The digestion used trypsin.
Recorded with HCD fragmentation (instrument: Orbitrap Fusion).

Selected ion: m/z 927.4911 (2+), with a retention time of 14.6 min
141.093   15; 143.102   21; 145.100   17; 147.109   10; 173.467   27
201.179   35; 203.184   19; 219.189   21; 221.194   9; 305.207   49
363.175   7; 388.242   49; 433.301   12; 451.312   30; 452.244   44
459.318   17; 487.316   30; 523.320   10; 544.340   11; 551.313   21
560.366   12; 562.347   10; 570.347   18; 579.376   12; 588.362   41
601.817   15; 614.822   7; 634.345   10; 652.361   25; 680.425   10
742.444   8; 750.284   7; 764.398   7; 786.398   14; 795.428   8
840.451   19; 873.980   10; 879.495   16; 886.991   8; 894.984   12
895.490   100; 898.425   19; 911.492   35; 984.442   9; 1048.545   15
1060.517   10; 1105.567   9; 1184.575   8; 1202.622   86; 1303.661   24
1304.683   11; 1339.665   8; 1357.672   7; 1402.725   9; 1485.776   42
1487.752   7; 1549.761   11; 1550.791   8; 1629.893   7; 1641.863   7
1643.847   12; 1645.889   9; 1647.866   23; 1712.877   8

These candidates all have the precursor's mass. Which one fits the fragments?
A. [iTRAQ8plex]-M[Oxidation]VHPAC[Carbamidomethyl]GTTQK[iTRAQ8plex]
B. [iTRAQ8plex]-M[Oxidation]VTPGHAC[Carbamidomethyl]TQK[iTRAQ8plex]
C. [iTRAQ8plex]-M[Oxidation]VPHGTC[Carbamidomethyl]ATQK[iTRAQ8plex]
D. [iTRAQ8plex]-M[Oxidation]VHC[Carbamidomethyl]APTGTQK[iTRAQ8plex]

B ([iTRAQ8plex]-M[Oxidation]VTPGHAC[Carbamidomethyl]TQK[iTRAQ8plex]).

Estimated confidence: firm
Ions assigned: {"p-CH4SO++": 895.490, "y8": 1202.622, "b1": 452.244, "b3-CH4SO": 588.362, "y5": 911.492, "b2-CH4SO": 487.316, "y1": 451.312, "b3": 652.361, "y9": 1303.661, "b2": 551.313, "y4": 840.451, "b6-CH4SO": 879.495, "y6": 1048.545, "y8++": 601.817, "y2": 579.376, "a2": 523.320, "y2-NH3": 562.347, "y3": 680.425, "b3-H2O": 634.345, "y10": 1402.725, "y7": 1105.567, "b10-CH4SO": 1339.665, "int PGHA": 363.175}